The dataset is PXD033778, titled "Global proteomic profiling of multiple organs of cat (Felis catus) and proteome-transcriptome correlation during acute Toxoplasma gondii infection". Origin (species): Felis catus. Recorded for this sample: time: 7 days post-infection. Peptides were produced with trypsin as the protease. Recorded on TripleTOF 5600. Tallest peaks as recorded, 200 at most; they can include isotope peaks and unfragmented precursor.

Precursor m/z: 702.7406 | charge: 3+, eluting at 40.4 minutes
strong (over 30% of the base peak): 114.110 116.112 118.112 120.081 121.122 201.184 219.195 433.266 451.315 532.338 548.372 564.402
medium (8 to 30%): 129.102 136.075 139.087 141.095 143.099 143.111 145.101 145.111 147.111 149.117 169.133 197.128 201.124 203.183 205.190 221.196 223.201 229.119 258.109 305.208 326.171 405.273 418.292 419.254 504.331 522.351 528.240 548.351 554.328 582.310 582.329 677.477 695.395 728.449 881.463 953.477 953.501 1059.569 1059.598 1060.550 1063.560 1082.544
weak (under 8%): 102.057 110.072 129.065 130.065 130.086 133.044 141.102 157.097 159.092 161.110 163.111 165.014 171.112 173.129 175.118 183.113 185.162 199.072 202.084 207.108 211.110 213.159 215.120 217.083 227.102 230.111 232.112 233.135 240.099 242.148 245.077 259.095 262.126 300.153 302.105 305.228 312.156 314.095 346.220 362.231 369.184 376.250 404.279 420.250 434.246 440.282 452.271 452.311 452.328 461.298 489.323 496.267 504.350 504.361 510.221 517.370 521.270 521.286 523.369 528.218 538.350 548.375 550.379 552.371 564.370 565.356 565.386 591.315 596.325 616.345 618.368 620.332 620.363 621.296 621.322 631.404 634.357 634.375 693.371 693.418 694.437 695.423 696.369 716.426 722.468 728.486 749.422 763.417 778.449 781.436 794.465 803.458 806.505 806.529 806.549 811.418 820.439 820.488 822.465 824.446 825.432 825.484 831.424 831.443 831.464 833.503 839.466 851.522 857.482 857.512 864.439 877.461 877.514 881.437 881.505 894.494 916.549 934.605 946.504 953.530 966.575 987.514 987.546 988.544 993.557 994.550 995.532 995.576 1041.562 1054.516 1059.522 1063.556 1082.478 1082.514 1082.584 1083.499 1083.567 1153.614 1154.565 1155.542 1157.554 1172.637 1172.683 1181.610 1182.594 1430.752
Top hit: (+304.21)-QVPVESDLQEIIK(+304.21)
Assignment confidence: 99%
Modified residues: an iTRAQ 8-plex tag on the N-terminus and an iTRAQ 8-plex tag on K13
Precursor mass error: -9.2 ppm
Explained intensity: 31%
Bond coverage: 10 of 12
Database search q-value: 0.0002
Stretches of unproven order: P3-V4, S6-D7
Interpreted peaks:
114.110	tag reporter
116.112	tag reporter
118.112	tag reporter
121.122	tag reporter
326.171	int. PVE
405.273	a1
433.266	b1
451.315	y1
504.350	a2
532.338	b2
564.402	y2
677.477	y3
728.449	b4
806.529	y4
857.512	b5
1041.562	b7-H2O
1059.569	b7
1172.637	b8